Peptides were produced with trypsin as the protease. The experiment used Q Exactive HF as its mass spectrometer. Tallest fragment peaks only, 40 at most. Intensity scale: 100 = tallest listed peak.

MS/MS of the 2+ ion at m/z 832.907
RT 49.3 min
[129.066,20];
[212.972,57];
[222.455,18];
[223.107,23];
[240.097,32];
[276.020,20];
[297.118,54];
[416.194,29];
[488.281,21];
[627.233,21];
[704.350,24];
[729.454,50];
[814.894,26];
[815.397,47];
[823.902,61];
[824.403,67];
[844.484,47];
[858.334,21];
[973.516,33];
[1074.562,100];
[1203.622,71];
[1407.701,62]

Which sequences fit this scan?
- EQGFETEDIKEIAR - secure

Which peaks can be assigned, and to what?
240.097: b2-H2O+, 297.118: b3-H2O+, 488.281: y4+, 704.350: y12++, 729.454: y6+, 823.902: precursor-H2O++, 824.403: precursor-NH3++, 844.484: y7+, 973.516: y8+, 1074.562: y9+, 1203.622: y10+, 1407.701: y12+